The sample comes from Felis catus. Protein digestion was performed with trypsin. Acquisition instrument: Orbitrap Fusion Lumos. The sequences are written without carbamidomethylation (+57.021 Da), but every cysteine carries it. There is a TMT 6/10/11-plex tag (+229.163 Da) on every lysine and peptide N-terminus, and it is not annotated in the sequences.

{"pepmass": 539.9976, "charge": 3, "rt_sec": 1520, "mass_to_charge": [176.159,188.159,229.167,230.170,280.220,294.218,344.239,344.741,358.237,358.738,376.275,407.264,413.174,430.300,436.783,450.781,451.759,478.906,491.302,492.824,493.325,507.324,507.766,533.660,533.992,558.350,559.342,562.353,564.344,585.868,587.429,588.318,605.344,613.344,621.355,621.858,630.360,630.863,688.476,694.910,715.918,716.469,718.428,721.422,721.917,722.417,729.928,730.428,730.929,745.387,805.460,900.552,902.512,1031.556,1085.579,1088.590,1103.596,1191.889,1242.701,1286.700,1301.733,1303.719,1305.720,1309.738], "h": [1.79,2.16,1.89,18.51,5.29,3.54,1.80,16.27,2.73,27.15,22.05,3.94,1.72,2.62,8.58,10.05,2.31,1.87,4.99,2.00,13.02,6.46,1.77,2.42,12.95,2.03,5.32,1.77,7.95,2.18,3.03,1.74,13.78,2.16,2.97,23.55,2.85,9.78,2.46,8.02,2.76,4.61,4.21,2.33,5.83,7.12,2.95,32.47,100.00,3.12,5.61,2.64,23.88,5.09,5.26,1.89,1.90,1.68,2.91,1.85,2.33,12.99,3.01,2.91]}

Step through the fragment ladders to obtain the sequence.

The precursor at m/z 539.9976, charge 3+, has a neutral mass of 1616.971 Da.

The y ions, taken from the C-terminus, build up from water plus a proton (19.018):
y1 376.275: +357.257 = K(+229.16)
y2 491.302: +115.027 = D
y3 605.344: +114.042 = N
y4 718.428: +113.084 = L/I
y5 805.460: +87.032 = S
y6 902.512: +97.052 = P
y7 1031.556: +129.044 = E
Step from the last y ion to MH+: 586.42 = K(+229.16) with the terminal +229.16

b ladder as read from the N-terminus, with a proton (1.007) as the base:
b1 587.429: +586.422 = K(+229.16) with the terminal +229.16
b2 716.469: +129.040 = E
b4 900.552: +184.083 = a gap that could be P + S
b(n) 1242.701: +342.149 = an open gap
From the last b ion to the whole peptide (MH+ - H2O): 357.27 = K(+229.16)

Matched to KEPSLNDK, 1616.971 Da calc. The steps do not tell L from I, so the letters chosen there are not shown by the ladders.

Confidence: almost certain, 99%
Fragment assignments:
- intact tag, 230.170
- b1^2+, 294.218
- b2^2+, 358.738
- y1, 376.275
- b3^2+, 407.264
- b4^2+, 450.781
- y6^2+, 451.759
- y2, 491.302
- b5^2+, 507.324
- y7-NH3^2+, 507.766
- prec-H2O^3+, 533.992
- b6^2+, 564.344
- b1, 587.429
- y3-NH3, 588.318
- y3, 605.344
- b7-NH3^2+, 613.344
- b7^2+, 621.858
- a2, 688.476
- b2, 716.469
- y4, 718.428
- y5, 805.460
- b4, 900.552
- y6, 902.512
- y7, 1031.556
- b7, 1242.701